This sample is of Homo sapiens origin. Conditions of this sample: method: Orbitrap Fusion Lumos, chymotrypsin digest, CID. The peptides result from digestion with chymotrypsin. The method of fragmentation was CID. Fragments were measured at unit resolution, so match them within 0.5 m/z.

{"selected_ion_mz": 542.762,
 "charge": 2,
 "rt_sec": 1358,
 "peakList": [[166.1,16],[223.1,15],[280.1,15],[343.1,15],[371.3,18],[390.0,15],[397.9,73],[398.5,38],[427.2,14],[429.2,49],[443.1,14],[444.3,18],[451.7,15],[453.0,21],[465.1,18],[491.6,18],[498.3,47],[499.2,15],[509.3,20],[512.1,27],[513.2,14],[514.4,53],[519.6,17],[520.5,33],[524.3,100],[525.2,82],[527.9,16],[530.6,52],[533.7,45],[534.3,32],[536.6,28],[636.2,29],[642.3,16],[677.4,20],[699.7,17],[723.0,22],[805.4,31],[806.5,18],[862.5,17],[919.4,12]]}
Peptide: TRQGSFQGGF, probability 0.99
Elemental formula: C47H69N15O15
Calculated mass: 1083.5098 Da
Explained intensity: 19%
Backbone bonds with an ion: 5 of 9
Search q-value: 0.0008
Observed mass: 1083.509 Da
Residues the ladder does not order: T1-G4, S5-F6
Annotation:
y1+ 166.1
y2+ 223.1
y3+ 280.1
y6+ 642.3
b4+ 443.1
b6+ 677.4
b7+ 805.4
b8+ 862.5
b9+ 919.4
prec-H2O++ 533.7
b7+ isotope 806.5